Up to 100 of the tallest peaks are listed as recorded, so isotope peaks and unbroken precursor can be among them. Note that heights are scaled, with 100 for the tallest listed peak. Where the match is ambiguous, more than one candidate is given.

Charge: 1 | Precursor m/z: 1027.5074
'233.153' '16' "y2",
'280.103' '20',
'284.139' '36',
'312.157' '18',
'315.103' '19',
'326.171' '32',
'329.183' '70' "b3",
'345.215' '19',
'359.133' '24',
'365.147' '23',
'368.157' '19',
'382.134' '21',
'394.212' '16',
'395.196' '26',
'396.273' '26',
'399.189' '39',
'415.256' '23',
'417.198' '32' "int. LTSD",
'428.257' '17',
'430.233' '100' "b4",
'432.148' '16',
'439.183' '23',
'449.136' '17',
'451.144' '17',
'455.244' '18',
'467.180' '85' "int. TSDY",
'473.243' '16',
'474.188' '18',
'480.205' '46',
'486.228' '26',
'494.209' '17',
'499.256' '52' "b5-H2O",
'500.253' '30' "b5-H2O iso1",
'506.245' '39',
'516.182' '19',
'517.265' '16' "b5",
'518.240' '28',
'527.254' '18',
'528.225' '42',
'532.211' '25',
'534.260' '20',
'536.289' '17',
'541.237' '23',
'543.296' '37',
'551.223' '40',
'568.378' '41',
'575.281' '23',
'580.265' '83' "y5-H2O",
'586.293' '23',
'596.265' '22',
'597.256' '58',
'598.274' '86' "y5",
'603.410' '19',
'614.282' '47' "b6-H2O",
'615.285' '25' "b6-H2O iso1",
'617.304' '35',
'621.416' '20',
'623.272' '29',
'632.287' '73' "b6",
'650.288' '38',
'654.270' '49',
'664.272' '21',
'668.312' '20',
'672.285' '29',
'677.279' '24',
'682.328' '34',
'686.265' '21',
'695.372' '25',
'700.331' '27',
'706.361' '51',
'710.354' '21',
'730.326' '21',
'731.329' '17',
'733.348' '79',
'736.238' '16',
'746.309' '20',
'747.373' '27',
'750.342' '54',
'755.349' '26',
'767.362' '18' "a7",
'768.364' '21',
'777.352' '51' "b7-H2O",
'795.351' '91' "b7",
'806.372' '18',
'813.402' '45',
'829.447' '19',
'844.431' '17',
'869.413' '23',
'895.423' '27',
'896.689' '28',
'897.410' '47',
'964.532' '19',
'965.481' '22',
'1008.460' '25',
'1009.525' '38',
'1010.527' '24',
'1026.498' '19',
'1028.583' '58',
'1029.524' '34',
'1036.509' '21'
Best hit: SQLTSDYTI (99%)
Modifications: none | Formula: C44H70N10O18 | Cleavages seen: 5 of 8 | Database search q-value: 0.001 | From protein: Integrin beta-4 (ITGB4, P16144) | Residues: 161-169 | Precursor neutral mass: 1026.500 Da

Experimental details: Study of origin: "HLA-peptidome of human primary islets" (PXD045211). The analysed material came from Homo sapiens. Conditions of this sample: material: pancreatic islets; clinical group: non-diabetic donor; treatment: none (untreated); extract: HLA class I-bound peptides (W6/32 immunoprecipitation). Was there a digestion step? No, the peptides were measured without protease treatment. Data were collected on timsTOF SCP.